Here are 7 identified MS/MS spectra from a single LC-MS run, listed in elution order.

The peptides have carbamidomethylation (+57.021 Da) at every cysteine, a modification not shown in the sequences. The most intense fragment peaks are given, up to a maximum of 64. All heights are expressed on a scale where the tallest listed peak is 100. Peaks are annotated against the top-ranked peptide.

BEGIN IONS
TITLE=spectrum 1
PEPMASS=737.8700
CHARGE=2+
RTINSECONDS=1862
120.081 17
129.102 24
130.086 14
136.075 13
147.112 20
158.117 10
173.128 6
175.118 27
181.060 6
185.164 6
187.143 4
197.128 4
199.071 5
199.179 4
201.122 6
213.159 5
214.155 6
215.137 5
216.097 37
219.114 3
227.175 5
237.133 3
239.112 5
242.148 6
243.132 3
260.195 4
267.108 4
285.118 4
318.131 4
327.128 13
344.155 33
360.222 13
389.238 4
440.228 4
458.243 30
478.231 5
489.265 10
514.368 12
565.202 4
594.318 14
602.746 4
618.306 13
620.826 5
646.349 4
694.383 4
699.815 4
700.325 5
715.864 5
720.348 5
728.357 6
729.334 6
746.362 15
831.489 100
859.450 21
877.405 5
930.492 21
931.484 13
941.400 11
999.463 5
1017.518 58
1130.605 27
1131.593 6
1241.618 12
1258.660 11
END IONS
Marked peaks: 129.102 is y_1-H2O, 130.086 is y_1-NH3, 147.112 is y_1, 173.128 is int(LS-CO), 199.071 is b_2-NH3, 201.122 is int(LS), 214.155 is int(QL-CO), 216.097 is b_2, 242.148 is int(QL), 327.128 is b_3-NH3, 344.155 is b_3, 360.222 is y_3, 489.265 is y_4, 618.306 is y_5, 620.826 is y_11-H2O^2, 728.357 is y_6-H2O, 729.334 is y_6-NH3, 746.362 is y_6, 859.450 is y_7, 930.492 is y_8, 1017.518 is y_9, 1130.605 is y_10, 1258.660 is y_11
Peptide: SQQLSALQEENVK isolated at M+1
Assignment confidence: highly likely

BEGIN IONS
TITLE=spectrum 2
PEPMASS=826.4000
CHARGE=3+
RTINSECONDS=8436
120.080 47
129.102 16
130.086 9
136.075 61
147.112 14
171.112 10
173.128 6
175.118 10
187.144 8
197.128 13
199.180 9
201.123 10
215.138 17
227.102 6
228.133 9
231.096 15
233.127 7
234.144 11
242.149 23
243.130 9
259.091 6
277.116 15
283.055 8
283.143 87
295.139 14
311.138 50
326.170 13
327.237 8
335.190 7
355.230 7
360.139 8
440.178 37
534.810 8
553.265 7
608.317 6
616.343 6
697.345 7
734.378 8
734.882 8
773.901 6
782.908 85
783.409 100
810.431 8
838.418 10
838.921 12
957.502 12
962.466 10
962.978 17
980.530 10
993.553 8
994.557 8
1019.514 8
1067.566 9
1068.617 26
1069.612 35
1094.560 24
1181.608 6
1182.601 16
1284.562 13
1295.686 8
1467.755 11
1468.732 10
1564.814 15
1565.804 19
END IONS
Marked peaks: 120.080 is imm(F), 129.102 is y_1-H2O, 130.086 is y_1-NH3, 136.075 is imm(Y), 147.112 is y_1, 187.144 is int(IT-CO), 197.128 is int(IT-H2O), 215.138 is int(IT), 227.102 is int(EP), 228.133 is int(LN), 231.096 is int(TE), 234.144 is y_2, 243.130 is int(EI), 259.091 is int(EE), 277.116 is int(FE), 283.143 is a_2, 311.138 is b_2, 335.190 is y_3, 360.139 is int(TEE), 440.178 is b_3, 553.265 is b_4, 608.317 is int(PPYIH), 697.345 is y_6, 734.378 is y_12^2, 734.882 is y_12^2 isotope, 773.901 is y_13-H2O^2, 782.908 is y_13^2, 783.409 is y_13^2 isotope, 810.431 is y_7, 838.418 is y_14-H2O^2, 838.921 is y_14-NH3^2, 957.502 is y_8, 962.466 is y_16^2, 1094.560 is y_9, 1467.755 is y_12, 1564.814 is y_13, 1565.804 is y_13 isotope
Peptide: YFEITEEPPYIHFLNTFTSK isolated at M+1
Assignment confidence: highly likely

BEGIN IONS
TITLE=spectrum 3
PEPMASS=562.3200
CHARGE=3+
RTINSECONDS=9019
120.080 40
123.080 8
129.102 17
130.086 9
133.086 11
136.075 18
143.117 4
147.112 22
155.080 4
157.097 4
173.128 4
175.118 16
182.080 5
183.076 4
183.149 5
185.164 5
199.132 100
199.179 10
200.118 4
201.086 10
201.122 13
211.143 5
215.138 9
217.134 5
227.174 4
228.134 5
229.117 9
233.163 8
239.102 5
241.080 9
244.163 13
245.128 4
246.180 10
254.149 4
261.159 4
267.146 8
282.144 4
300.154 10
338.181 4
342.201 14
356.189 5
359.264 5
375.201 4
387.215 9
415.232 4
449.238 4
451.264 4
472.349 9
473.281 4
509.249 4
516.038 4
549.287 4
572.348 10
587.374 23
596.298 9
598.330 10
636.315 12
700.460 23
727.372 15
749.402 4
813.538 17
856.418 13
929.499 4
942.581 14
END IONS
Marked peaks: 129.102 is y_1-H2O, 130.086 is y_1-NH3, 147.112 is y_1, 183.076 is b_2-H2O, 201.086 is b_2, 246.180 is y_2, 282.144 is b_3-H2O, 300.154 is b_3, 342.201 is int(LLD), 359.264 is y_3, 472.349 is y_4, 587.374 is y_5, 596.298 is b_6-H2O, 700.460 is y_6, 813.538 is y_7, 942.581 is y_8
Peptide: EAVVNTQELLDLLVK isolated at M+1
Assignment confidence: highly likely
Further peaks fit a co-eluting peptide: QNLFQEAEEFLYR, 3+, precursor 562.94. Ions: 175.118 is y_1, 338.181 is y_2, 356.189 is b_3, 451.264 is y_3, 598.330 is y_4, 727.372 is y_5, 856.418 is y_6

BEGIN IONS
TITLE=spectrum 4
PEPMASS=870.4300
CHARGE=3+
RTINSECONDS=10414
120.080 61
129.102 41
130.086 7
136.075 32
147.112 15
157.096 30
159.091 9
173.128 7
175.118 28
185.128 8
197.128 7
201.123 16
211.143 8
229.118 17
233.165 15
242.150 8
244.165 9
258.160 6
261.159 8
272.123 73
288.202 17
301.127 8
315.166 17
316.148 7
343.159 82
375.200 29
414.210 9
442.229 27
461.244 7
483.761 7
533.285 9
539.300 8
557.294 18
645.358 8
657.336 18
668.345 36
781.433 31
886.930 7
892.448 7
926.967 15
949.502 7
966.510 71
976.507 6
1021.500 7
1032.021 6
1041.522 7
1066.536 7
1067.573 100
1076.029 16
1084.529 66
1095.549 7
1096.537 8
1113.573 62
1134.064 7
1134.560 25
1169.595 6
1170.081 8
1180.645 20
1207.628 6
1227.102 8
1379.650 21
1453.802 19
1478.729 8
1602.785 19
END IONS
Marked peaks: 120.080 is imm(F), 129.102 is a_1, 157.096 is b_1, 175.118 is y_1, 201.123 is int(EV-CO), 229.118 is int(EV), 242.150 is int(QI), 272.123 is b_2, 288.202 is y_2, 315.166 is a_3, 316.148 is int(VSE), 343.159 is b_3, 442.229 is b_4, 483.761 is y_8^2, 539.300 is y_4, 557.294 is y_9^2, 668.345 is y_5, 781.433 is y_6, 892.448 is y_7-NH3, 926.967 is y_16^2, 966.510 is y_8, 976.507 is y_17^2, 1032.021 is y_18-H2O^2, 1076.029 is y_19-NH3^2, 1084.529 is y_19^2, 1095.549 is y_9-H2O, 1096.537 is y_9-NH3, 1113.573 is y_9, 1134.064 is y_20^2, 1169.595 is y_21^2, 1227.102 is y_22^2, 1379.650 is b_13-H2O, 1478.729 is b_14-H2O, 1602.785 is y_14
Peptide: [Carbamyl]-LDAVSEVLHSESSVFGQIENHLR
Assignment confidence: almost certain

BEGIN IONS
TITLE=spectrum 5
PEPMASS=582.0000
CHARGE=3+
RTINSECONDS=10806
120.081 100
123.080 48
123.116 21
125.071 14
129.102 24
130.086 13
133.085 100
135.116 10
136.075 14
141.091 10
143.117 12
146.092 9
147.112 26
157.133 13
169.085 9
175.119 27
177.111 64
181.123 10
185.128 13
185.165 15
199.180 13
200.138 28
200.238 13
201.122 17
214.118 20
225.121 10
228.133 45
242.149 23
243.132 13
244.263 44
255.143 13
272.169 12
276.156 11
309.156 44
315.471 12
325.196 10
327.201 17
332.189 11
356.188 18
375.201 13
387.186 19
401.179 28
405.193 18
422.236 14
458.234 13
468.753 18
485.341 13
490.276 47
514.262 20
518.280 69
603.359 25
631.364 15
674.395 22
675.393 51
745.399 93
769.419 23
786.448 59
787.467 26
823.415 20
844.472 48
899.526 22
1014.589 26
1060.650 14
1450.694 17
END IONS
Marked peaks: 120.081 is imm(F), 129.102 is y_1-H2O, 130.086 is y_1-NH3, 147.112 is y_1, 225.121 is b_2-NH3, 242.149 is b_2, 276.156 is y_2, 327.201 is int(LVN), 356.188 is b_3, 375.201 is int(NIF), 387.186 is y_3-H2O, 405.193 is y_3, 518.280 is y_4, 631.364 is y_5, 745.399 is y_6, 769.419 is b_7-NH3, 786.448 is b_7, 844.472 is y_7, 899.526 is b_8, 1014.589 is y_9
Peptide: LQNIFLGLVNIIEEK isolated at M+1
Assignment confidence: highly likely

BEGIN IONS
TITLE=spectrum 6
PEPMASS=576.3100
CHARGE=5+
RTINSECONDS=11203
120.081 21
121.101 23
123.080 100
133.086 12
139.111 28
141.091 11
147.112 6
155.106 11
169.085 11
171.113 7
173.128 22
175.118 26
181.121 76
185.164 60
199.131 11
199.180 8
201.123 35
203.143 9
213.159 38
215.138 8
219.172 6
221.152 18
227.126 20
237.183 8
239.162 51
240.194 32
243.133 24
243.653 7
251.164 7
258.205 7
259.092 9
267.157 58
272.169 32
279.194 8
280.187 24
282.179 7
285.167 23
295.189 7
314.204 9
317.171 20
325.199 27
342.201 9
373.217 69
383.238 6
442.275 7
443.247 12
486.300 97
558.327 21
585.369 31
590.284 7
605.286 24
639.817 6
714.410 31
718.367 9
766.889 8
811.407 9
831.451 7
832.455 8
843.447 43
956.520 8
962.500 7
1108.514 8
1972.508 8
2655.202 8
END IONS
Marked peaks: 175.118 is y_1, 185.164 is a_2, 213.159 is b_2, 243.653 is y_4^2, 272.169 is y_2, 314.204 is a_3, 342.201 is b_3, 373.217 is y_3, 443.247 is b_4, 486.300 is y_4, 585.369 is y_5, 714.410 is y_6, 811.407 is b_15^2, 843.447 is y_7
Peptide: VLETPQEIHTVSSEAVSLLEEVITPR isolated at M+1
Assignment confidence: highly likely

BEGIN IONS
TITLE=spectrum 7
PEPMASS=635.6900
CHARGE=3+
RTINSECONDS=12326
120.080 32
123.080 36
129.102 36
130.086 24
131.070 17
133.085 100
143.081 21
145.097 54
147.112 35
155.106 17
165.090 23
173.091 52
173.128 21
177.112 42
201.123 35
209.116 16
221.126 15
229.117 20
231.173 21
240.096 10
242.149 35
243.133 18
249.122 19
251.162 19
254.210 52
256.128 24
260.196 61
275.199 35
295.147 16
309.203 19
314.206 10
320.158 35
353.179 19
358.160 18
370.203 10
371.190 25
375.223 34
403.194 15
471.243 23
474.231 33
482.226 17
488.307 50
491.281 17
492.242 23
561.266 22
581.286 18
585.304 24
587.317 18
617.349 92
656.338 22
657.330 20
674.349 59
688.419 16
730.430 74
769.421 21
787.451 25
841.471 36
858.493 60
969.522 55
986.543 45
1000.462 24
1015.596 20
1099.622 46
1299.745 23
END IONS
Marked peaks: 120.080 is imm(F), 129.102 is y_1-H2O, 130.086 is y_1-NH3, 145.097 is a_2, 147.112 is y_1, 173.091 is b_2, 173.128 is int(IS-CO), 201.123 is int(IS), 221.126 is int(TF-CO), 229.117 is int(LD), 242.149 is int(LQ), 243.133 is int(IE), 249.122 is int(TF), 256.128 is b_3-H2O, 260.196 is y_2, 314.206 is int(ISI), 320.158 is int(ATF), 353.179 is int(QIE-H2O), 358.160 is int(ELD), 371.190 is int(QIE), 375.223 is y_3, 403.194 is b_4-H2O, 471.243 is int(IELD), 474.231 is b_5-H2O, 488.307 is y_4, 492.242 is b_5, 587.317 is b_6-H2O, 617.349 is y_5, 674.349 is b_7-H2O, 730.430 is y_6, 841.471 is y_7-NH3, 858.493 is y_7, 969.522 is y_8-NH3, 986.543 is y_8, 1099.622 is y_9, 1299.745 is y_11
Peptide: TATFAISILQQIELDLK isolated at M+1
Assignment confidence: highly likely

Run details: Organism of origin: Homo sapiens. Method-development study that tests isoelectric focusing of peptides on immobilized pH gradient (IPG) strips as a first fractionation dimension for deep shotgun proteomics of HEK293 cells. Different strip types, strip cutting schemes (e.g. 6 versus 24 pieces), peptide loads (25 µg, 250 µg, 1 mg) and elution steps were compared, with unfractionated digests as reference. Sample details: run type: fraction series; strain: HEK293; material: cells; dose: 1 mg peptide; fraction: 02. The enzyme used for digestion was trypsin. Dissociation method: HCD.